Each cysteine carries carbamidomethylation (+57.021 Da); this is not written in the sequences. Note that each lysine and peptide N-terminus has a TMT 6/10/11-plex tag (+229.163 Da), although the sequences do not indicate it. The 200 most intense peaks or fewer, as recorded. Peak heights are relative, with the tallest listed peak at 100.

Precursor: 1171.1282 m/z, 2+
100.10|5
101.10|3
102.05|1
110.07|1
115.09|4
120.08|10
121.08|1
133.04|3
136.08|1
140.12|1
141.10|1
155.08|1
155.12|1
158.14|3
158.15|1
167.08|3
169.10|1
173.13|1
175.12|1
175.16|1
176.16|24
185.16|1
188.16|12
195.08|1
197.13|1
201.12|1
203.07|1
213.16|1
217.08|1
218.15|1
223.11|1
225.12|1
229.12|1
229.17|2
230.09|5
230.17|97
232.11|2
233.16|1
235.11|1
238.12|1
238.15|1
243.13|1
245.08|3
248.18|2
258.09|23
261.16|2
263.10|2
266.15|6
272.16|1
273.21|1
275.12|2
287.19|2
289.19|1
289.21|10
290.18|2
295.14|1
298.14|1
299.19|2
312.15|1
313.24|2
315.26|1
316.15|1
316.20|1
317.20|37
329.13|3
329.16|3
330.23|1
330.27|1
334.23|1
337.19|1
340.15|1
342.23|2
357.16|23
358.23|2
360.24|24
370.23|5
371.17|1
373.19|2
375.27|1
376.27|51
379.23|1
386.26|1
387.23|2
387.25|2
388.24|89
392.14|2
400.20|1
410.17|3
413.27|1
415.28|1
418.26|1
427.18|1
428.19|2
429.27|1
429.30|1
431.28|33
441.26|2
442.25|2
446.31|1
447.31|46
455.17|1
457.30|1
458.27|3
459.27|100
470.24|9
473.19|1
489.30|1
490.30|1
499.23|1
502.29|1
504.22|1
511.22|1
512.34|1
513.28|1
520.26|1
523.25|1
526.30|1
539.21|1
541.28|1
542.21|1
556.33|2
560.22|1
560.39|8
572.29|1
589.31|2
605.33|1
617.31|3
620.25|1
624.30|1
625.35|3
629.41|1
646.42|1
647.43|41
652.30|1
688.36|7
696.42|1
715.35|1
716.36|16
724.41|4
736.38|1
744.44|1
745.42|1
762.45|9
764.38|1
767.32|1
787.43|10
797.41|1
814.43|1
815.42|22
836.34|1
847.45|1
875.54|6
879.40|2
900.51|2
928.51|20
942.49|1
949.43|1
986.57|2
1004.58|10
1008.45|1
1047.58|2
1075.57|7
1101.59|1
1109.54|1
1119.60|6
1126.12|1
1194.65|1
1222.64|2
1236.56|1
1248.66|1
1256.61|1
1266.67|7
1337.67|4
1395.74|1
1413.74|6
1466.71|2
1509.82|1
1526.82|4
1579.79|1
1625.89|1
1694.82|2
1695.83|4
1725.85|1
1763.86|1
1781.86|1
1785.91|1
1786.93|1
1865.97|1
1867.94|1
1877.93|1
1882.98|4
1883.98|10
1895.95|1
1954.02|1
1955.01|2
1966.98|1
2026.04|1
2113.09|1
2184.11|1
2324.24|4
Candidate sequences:
  SAAPCVLFFDELDSIAK [near certain]
Mods: only the fixed ones
Chemical formula: C101[13C]8H171N21[15N]2O31S
Theoretical neutral mass: 2340.2441 Da
Mass error: -1.0 ppm
Share of listed intensity explained: 82%
Cleavages seen: 16 of 16
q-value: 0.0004
Protein: vesicle-fusing ATPase (NEMVEDRAFT_v1g190325, A7SJ61)
Residues: 563-579
Protein's organism: Nematostella vectensis
Observed mass: 2340.242 Da
Peak annotations: 102.05 [E immonium]; 120.08 [F immonium]; 121.08 [F immonium iso1]; 133.04 [C(cam) immonium]; 141.10 [internal AP-CO]; 169.10 [internal AP]; 173.13 [internal SI-CO]; 185.16 [internal VL-CO]; 201.12 [internal SI]; 203.07 [internal DS]; 213.16 [internal VL]; 217.08 [internal DE-CO]; 225.12 [internal EL-H2O]; 229.12 [internal LD]; 230.09 [internal PC-CO]; 230.17 [tag ion]; 233.16 [internal LF-CO]; 235.11 [internal FD-CO]; 243.13 [internal EL]; 245.08 [internal DE]; 258.09 [internal PC]; 261.16 [internal LF]; 263.10 [internal FD]; 272.16 [internal SIA]; 289.21 [a1]; 295.14 [internal FF]; 298.14 [internal LDS-H2O]; 316.15 [internal LDS]; 317.20 [b1]; 329.13 [internal APC]; 357.16 [internal PCV]; 360.24 [a2]; 370.23 [b2-H2O]; 373.19 [internal CVL]; 376.27 [y1]; 388.24 [b2]; 392.14 [internal FDE]; 410.17 [internal FFD]; 428.19 [internal APCV]; 429.30 [y2-H2O]; 431.28 [a3]; 441.26 [b3-H2O]; 447.31 [y2]; 459.27 [b3]; 470.24 [internal PCVL]; 473.19 [internal DELD]; 520.26 [internal CVLF]; 523.25 [internal LFFD]; 539.21 [internal FFDE]; 556.33 [b4]; 560.39 [y3]; 617.31 [internal PCVLF]; 629.41 [y4-H2O]; 647.43 [y4]; 688.36 [a5]; 716.36 [b5]; 744.44 [y5-H2O]; 745.42 [y5-NH3]; 762.45 [y5]; 764.38 [internal PCVLFF]; 787.43 [a6]; 797.41 [b6-H2O]; 815.42 [b6]; 875.54 [y6]; 900.51 [a7]; 928.51 [b7]; 986.57 [y7-H2O]; 1004.58 [y7]; 1047.58 [a8]; 1075.57 [b8]; 1101.59 [y8-H2O]; 1119.60 [y8]; 1194.65 [a9]; 1222.64 [b9]; 1248.66 [y9-H2O]; 1266.67 [y9]; 1337.67 [b10]; 1413.74 [y10]; 1466.71 [b11]; 1526.82 [y11]; 1579.79 [b12]; 1625.89 [y12]; 1694.82 [b13]; 1781.86 [b14]; 1785.91 [y13]; 1882.98 [y14]; 1954.02 [y15]

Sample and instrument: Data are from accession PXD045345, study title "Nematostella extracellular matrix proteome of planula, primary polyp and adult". The sample originates from Nematostella vectensis. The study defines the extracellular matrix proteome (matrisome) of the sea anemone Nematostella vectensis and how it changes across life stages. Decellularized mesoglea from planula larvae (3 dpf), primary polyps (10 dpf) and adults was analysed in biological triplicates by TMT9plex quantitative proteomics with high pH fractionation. Sample details: material: decellularized mesoglea (extracellular matrix). Proteins were cut into peptides with trypsin. Source instrument: Q Exactive.